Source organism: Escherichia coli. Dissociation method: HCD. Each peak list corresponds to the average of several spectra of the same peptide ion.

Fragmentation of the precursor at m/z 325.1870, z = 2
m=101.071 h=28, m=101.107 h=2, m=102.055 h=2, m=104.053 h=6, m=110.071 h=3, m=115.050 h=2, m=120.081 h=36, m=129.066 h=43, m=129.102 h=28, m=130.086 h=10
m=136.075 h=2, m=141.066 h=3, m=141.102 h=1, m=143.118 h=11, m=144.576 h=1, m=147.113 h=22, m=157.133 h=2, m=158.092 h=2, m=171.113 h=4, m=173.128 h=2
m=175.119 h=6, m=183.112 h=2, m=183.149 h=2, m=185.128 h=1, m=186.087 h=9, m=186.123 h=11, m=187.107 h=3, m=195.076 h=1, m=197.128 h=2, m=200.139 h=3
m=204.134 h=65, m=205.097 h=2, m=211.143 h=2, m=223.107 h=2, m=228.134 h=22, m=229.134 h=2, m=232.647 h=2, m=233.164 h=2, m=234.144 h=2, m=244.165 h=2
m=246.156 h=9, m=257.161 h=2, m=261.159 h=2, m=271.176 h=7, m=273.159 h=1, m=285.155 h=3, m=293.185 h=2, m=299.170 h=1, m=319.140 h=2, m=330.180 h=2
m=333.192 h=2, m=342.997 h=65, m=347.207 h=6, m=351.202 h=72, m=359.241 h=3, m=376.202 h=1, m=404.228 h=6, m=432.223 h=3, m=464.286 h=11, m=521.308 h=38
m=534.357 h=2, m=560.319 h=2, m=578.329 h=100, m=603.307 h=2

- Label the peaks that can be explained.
  - a2, 101.07
- Imm-K, 101.11
- int. GG, 115.05
- Imm-F, 120.08
- b2, 129.07
- y1-H2O, 129.10
- y1-NH3, 130.09
- int. GL-CO, 143.12
- y1, 147.11
- a3, 158.09
- int. GL, 171.11
- b3, 186.09
- y2-H2O, 186.12
- y2-NH3, 187.11
- y2, 204.13
- int. FG, 205.10
- int. GGL, 228.13
- int. GGL isotope, 229.13
- y4++, 232.65
- y5++, 261.16
- a4, 271.18
- b4, 299.17
- y3-H2O, 333.19
- y3, 351.20
- y4, 464.29
- y5, 521.31
- y6, 578.33

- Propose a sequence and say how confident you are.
  AGGLFGK
Match probability: 99%

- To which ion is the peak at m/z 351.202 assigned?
  That's y3 at m/z 351.202, in other words the last 3 residues (FGK), charge 1+.